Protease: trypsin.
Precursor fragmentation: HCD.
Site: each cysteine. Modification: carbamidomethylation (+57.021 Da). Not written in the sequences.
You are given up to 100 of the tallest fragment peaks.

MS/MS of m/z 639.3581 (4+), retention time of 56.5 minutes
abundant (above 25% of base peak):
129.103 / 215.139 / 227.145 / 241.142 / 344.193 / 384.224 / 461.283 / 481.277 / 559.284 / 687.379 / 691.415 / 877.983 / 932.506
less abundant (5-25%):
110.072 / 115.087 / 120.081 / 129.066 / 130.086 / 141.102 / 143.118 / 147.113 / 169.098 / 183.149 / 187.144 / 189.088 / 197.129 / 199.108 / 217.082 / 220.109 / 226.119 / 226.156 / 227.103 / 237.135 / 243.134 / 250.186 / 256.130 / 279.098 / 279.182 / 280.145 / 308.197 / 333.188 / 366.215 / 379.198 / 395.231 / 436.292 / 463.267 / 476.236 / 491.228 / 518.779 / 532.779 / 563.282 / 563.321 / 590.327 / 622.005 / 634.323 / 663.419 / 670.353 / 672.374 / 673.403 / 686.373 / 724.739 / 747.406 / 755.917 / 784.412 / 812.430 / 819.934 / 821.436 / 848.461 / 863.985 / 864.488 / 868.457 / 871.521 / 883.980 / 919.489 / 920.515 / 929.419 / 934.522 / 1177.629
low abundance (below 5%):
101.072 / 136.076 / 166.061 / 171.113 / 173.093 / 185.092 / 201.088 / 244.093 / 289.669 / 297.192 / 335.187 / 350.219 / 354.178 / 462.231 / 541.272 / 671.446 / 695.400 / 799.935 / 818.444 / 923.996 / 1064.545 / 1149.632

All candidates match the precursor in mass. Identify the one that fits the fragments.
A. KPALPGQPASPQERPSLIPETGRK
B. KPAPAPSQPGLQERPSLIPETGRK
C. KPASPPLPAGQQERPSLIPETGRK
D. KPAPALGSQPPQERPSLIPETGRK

Final answer: C, KPASPPLPAGQQERPSLIPETGRK.

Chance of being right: 0.99
Fragment matches: 101.072 is Q immonium | 129.066 is int. AG | 129.103 is y1-H2O | 130.086 is y1-NH3 | 141.102 is int. PA-CO | 147.113 is y1 | 169.098 is int. PA | 185.092 is int. SP | 199.108 is int. PE-CO | 226.119 is int. PAG | 226.156 is b2 | 227.103 is int. PE | 241.142 is b5++ | 256.130 is int. PAS | 279.182 is b3-H2O | 289.669 is b6++ | 297.192 is b3 | 308.197 is int. PPL | 335.187 is y6-H2O++ | 344.193 is y6++ | 354.178 is int. PAGQ | 366.215 is b4-H2O | 384.224 is b4 | 395.231 is int. SPPL | 461.283 is y4 | 463.267 is b5-H2O | 481.277 is b5 | 541.272 is int. PETGR | 563.321 is int. PASPPL | 590.327 is y5 | 622.005 is y17+++ | 663.419 is a7 | 670.353 is y6-NH3 | 673.403 is b7-H2O | 687.379 is y6 | 691.415 is b7 | 747.406 is y13-NH3++ | 755.917 is y13++ | 812.430 is b16-H2O++ | 821.436 is b16++ | 848.461 is y15++ | 877.983 is b17++ | 883.980 is y16++ | 923.996 is y17-NH3++ | 932.506 is y17++ | 934.522 is b18++